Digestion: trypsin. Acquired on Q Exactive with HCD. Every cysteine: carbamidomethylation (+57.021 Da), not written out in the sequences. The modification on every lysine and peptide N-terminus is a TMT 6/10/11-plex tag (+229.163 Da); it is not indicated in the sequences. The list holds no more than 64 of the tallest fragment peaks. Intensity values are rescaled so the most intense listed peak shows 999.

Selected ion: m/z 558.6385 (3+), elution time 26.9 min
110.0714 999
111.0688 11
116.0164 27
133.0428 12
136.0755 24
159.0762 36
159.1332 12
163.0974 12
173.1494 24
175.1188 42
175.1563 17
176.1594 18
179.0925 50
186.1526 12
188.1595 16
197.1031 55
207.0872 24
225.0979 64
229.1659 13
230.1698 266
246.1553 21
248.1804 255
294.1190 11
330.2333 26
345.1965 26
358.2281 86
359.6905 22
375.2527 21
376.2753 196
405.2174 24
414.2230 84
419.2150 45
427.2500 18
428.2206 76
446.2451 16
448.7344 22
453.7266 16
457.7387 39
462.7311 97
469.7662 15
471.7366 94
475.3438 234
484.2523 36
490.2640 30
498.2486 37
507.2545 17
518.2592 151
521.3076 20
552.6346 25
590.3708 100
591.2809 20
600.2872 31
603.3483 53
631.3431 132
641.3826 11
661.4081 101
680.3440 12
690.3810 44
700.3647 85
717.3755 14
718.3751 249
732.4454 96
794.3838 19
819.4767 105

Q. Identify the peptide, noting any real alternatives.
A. QCLSHSAADVK (99%)

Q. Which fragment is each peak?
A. 110.0714 (imm(H)) | 230.1698 (intact tag) | 718.3751 (b4) | 475.3438 (y2) | 376.2753 (y1) | 518.2592 (b2) | 631.3431 (b3) | 819.4767 (y6) | 661.4081 (y4) | 590.3708 (y3) | 462.7311 (b6-H2O 2+) | 732.4454 (y5) | 471.7366 (b6 2+) | 358.2281 (b1) | 700.3647 (b4-H2O) | 428.2206 (b5 2+) | 225.0979 (int SH) | 197.1031 (int SH-CO) | 603.3483 (a3) | 419.2150 (b5-H2O 2+) | 690.3810 (a4) | 498.2486 (b7-H2O 2+) | 159.0762 (int SA) | 600.2872 (b9 2+) | 490.2640 (a2) | 330.2333 (a1) | 552.6346 (precursor-H2O 3+) | 207.0872 (int SH-H2O) | 591.2809 (b9-H2O 2+) | 507.2545 (b7 2+) | 469.7662 (y7-H2O 2+) | 133.0428 (imm(C(cam)))

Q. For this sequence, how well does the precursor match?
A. The m/z calculates to 558.6397, so the error is -2.1 ppm.

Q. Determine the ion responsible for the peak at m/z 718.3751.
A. m/z 718.3751 represents b4, namely the first 4 residues (QCLS), charge 1+.

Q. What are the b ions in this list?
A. b1, b2, b3, b4, b5, b6, b7 and b9.